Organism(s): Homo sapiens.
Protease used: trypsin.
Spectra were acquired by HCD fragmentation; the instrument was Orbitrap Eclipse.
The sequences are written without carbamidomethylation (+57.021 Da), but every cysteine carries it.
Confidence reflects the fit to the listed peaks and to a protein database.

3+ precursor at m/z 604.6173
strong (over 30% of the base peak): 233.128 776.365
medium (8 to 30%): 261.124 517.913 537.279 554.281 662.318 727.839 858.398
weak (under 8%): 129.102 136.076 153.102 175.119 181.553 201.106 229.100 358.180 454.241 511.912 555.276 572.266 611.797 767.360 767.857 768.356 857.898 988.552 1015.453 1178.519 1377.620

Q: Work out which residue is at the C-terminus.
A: Arginine, written R.

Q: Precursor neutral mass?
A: Taking the proton mass 1.00728 off the m/z and then multiplying by 3 gives 1810.830 Da.

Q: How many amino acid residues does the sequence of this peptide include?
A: Residue count: 15.

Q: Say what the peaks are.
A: 136.076 immonium Y | 175.119 y(1) | 201.106 int(PM-CO) | 229.100 int(PM) | 233.128 a(2) | 261.124 b(2) | 358.180 b(3) | 454.241 y(7) 2+ | 517.913 y(13) 3+ | 537.279 y(4) | 554.281 y(9) 2+ | 572.266 b(10)-NH3 2+ | 611.797 y(10) 2+ | 662.318 y(11) 2+ | 727.839 y(12) 2+ | 767.360 y(13)-H2O 2+ | 767.857 y(13)-NH3 2+ | 768.356 y(13)-NH3 2+ M+1 | 776.365 y(13) 2+ | 857.898 y(14) 2+ | 858.398 y(14) 2+ M+1

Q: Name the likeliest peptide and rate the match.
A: PYPMTDAERVDQAYR, 0.99